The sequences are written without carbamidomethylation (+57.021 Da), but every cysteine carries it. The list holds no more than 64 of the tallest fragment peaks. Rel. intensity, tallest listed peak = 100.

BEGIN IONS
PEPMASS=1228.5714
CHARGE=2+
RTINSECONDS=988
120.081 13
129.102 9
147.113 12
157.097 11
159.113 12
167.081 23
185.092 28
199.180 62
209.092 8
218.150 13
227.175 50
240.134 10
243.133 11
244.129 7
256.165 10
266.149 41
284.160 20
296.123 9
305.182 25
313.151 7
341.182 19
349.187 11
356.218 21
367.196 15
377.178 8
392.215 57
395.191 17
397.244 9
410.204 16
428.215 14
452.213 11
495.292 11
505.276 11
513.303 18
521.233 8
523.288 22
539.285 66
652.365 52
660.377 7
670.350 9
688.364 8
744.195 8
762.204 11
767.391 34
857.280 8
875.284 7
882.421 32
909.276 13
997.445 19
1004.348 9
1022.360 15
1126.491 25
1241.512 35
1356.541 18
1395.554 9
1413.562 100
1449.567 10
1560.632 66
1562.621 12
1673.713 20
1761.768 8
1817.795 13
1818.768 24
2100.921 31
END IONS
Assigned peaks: 147.113 -> y1 +K; 218.150 -> y2 +A; 305.182 -> y3 +S; 392.215 -> y4 +S; 539.285 -> y5 +F; 652.365 -> y6 +L; 767.391 -> y7 +D; 882.421 -> y8 +D; 997.445 -> y9 +D; 1126.491 -> y10 +E; 1241.512 -> y11 +D; 1356.541 -> y12 +D; 1413.562 -> y13 +G; 1560.632 -> y14 +F; 1673.713 -> y15 +L; 2100.921 -> y20; 227.175 -> b2 +LL; 356.218 -> b3 +E; 129.102 -> y1-18; 1395.554 -> y13-18; 199.180 -> a2; 157.097 -> int. VG; 167.081 -> int. PS-18; 185.092 -> int. PS; 243.133 -> int. LE; 244.129 -> int. SVG; 266.149 -> int. PSV-18; 284.160 -> int. PSV; 341.182 -> int. PSVG; 428.215 -> int. PSVGS; 120.081 -> immonium F
Top hit: LLEPSVGSLFGDDEDDDLFSSAK
Confidence: 0.99
Precursor error: +0.2 ppm
Intensity explained: 72%
Cleavages seen: 17 of 22
Neutral mass: 2455.128 Da
Stretches of unproven order: P4-S8

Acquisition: Enzyme used for proteolysis: trypsin. Tandem mass spectra were obtained on Orbitrap Fusion Lumos.